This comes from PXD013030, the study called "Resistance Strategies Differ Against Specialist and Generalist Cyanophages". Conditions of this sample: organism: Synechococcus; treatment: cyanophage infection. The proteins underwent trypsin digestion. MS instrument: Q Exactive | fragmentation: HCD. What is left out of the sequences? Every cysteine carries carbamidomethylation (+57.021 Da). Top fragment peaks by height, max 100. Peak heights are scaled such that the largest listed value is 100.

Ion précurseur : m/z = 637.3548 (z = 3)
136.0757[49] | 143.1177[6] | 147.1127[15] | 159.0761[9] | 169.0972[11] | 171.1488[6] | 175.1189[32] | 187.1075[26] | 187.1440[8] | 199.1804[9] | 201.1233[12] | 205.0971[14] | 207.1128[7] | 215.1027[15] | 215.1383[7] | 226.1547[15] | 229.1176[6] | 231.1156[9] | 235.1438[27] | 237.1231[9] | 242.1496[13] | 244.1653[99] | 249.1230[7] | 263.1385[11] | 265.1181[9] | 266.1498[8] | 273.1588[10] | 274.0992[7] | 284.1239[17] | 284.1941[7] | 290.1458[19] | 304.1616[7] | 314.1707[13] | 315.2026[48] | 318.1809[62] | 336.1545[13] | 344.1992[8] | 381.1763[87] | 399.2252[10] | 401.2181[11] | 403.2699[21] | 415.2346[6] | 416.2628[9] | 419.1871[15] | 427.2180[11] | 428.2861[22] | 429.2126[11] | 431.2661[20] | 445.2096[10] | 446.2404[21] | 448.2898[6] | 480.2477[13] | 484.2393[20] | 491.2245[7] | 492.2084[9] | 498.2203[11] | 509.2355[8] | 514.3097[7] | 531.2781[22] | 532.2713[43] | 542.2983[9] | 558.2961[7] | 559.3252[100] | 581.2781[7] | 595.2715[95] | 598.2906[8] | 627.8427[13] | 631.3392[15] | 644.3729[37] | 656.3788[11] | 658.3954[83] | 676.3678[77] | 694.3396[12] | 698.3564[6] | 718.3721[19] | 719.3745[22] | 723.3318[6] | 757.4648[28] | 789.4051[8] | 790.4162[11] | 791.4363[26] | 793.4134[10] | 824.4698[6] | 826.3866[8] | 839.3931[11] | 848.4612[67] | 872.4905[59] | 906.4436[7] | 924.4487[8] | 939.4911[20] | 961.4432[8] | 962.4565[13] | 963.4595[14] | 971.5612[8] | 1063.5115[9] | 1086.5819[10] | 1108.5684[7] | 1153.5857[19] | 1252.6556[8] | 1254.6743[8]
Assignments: y1 +K (147.1127), y2 +P (244.1653), y3 +A (315.2026), y4 +I (428.2861), y6 +VM (658.3954), y7 +V (757.4648), y8 +D (872.4905), y9 +V (971.5612), y10 +D (1086.5819), y12 +PA (1254.6743), y12(2+) (627.8427), y13(2+) +P (676.3678), b2 +FG (205.0971), b3 +L (318.1809), b4 +I (431.2661), b5 +Q (559.3252), b6 +P (656.3788), b8 +PA (824.4698), b9 +D (939.4911), b11 +VD (1153.5857), b12 +V (1252.6556), y2-H2O (226.1547), b5-NH3 (542.2983), a4 (403.2699), PPA internal (266.1498), PAD internal (284.1239), GLI internal (284.1941), VDV internal (314.1707), VMI internal (344.1992), PPAD internal (381.1763), VMIA internal (415.2346), DVVM internal (445.2096), PPADV internal (480.2477), PADVD internal (498.2203), PPADVD internal (595.2715)
Call: FGLIQPPADVDVVMIAPK, secure
Modifications: none; Molecular formula: C89H144N20O24S; Precursor mass error: +2.2 ppm; Backbone bonds with an ion: 14 of 17; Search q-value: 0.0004; Neutral mass: 1909.043 Da; Stretches of unproven order: F1-G2, P7-A8, V13-M14